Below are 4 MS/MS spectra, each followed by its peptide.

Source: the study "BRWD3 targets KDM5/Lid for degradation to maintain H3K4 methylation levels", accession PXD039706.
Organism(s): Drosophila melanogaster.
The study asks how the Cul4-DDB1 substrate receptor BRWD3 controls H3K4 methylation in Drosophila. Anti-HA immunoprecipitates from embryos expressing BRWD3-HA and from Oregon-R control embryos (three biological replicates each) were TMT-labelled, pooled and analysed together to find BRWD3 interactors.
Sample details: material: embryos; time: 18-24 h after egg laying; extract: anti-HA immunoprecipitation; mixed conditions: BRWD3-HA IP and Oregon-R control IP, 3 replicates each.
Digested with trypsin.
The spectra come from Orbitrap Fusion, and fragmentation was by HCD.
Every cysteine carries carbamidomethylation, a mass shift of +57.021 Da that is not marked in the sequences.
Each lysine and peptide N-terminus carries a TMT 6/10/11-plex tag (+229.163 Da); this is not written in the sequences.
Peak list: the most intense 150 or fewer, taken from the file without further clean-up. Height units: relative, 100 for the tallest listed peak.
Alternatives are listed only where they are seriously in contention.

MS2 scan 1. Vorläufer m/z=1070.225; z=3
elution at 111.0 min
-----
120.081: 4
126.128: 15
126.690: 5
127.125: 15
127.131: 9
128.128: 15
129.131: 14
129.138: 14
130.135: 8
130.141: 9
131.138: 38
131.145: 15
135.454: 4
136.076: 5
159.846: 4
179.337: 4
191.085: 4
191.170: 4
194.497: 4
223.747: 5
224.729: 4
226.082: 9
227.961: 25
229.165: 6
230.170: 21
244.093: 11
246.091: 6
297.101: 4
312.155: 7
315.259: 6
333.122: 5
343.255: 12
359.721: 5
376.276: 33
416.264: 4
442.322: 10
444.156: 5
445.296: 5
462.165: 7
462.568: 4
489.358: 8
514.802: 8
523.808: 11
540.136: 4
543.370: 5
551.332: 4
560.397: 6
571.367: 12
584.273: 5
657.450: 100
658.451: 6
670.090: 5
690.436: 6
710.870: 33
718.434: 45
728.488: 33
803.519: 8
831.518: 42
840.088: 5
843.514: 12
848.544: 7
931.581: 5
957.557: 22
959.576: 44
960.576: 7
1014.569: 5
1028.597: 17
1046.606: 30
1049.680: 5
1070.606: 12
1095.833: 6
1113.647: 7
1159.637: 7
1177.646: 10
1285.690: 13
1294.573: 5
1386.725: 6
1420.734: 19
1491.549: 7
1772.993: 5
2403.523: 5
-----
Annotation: y1 +K (376.276), y2 +L (489.358), y3 +A (560.397), y4 +P (657.450), y5 +A (728.488), y6 +D (843.514), y7 +N (957.557), y9 +GV (1113.647), y11 +GD (1285.690), b1 +I (343.255), b2 +V (442.322), b3 +E (571.367), b4 +F (718.434), b5 +L (831.518), b6 +Q (959.576), b7 +S (1046.606), b8 +M (1177.646), b10 +NE (1420.734), b7-H2O (1028.597), b8-H2O (1159.637), a1 (315.259), a3 (543.370), a4 (690.436), a5 (803.519), a6 (931.581), int NE-H2O (226.082), int NE (244.093), int MN (246.091), int SMN (333.122), int SMNE (462.165), imm F (120.081), cleaved tag (230.170), reporter (126.128), reporter (127.125), reporter (127.131), reporter (128.128), reporter (129.131), reporter (129.138), reporter (130.135), reporter (130.141), reporter (131.138), reporter (131.145), y4 13C (658.451), b6 13C (960.576)
Leading candidate: IVEFLQSMNEISAMTGDGVNDAPALK, confident
Modifications: only the fixed ones | Chemical formula: C134[13C]8H232N32[15N]2O45S2 | Bond coverage: 18 of 25 | Neutral mass: 3207.653 Da

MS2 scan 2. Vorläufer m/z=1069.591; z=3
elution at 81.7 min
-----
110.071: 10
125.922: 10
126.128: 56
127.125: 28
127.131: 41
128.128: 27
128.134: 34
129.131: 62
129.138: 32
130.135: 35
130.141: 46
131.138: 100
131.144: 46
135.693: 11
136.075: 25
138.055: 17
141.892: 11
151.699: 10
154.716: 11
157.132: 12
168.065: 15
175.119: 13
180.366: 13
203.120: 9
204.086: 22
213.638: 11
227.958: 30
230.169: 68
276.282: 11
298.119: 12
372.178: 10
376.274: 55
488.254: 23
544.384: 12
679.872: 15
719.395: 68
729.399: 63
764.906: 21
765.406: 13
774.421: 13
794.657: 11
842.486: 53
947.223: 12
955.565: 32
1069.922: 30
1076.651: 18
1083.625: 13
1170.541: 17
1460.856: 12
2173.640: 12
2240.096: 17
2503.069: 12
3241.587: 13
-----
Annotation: y1 +K (376.274), y4 +PMD (719.395), y5 +K (1076.651), y9 (1460.856), b2 +EE (488.254), b4 +LQ (729.399), b5 +L (842.486), b6 +L (955.565), b7 +Q (1083.625), imm Y (136.075), cleaved tag (230.169), reporter (126.128), reporter (127.125), reporter (127.131), reporter (128.128), reporter (128.134), reporter (129.131), reporter (129.138), reporter (130.135), reporter (130.141), reporter (131.138), reporter (131.144)
Leading candidate: EELQLLQEQGSYVGEVVKPMDK, probable
Modifications: only the fixed ones | Chemical formula: C134[13C]12H239N30[15N]3O44S | Bond coverage: 9 of 21 | Neutral mass: 3205.751 Da

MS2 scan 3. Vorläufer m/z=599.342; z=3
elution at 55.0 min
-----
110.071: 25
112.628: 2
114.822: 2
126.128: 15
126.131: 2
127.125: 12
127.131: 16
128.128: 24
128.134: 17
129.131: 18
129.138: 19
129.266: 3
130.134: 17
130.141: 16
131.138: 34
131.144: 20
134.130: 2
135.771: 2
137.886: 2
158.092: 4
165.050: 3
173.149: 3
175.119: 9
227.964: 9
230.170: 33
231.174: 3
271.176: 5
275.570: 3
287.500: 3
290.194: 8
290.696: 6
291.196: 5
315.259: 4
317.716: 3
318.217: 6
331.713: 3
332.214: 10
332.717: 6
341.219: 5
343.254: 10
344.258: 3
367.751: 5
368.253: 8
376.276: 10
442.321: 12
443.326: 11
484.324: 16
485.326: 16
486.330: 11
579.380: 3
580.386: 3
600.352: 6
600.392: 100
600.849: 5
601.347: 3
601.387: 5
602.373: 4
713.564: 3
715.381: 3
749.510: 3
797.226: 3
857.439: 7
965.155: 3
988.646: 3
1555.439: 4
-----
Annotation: y1 +R (175.119), y4 +PVI (484.324), b1 +I (343.254), b2 +V (442.321), b3 +H (579.380), b3++ (290.194), y1-NH3 (158.092), y2-NH3 (271.176), b4-H2O++ (331.713), a1 (315.259), imm H (110.071), cleaved tag (230.170), reporter (126.128), reporter (126.131), reporter (127.125), reporter (127.131), reporter (128.128), reporter (128.134), reporter (129.131), reporter (129.138), reporter (130.134), reporter (130.141), reporter (131.138), reporter (131.144), cleaved tag 13C (231.174), b3++ 13C (290.696), b1 13C (344.258)
Leading candidate: IVHTVTTTDDPVIR, probable
Modifications: only the fixed ones | Chemical formula: C76[13C]4H135N20[15N]O25 | Bond coverage: 5 of 13 | Neutral mass: 1795.004 Da

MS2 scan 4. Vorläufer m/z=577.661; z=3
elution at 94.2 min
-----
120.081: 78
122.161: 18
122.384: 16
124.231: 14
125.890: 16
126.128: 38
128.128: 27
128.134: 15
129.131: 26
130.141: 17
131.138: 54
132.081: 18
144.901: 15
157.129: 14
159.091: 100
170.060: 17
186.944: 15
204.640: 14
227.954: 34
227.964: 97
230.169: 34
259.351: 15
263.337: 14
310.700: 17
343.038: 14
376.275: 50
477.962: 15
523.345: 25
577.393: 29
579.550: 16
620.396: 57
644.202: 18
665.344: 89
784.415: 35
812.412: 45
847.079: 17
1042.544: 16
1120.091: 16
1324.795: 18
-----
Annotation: y1 +K (376.275), y2 +F (523.345), y3 +P (620.396), y3++ (310.700), b4 (665.344), b5 +F (812.412), a5 (784.415), imm F (120.081), imm W (159.091), cleaved tag (230.169), reporter (126.128), reporter (128.128), reporter (128.134), reporter (129.131), reporter (130.141), reporter (131.138)
Leading candidate: YASNFLWPFK, confident
Modifications: only the fixed ones | Chemical formula: C81[13C]8H125N15[15N]2O18 | Bond coverage: 5 of 9 | Neutral mass: 1729.961 Da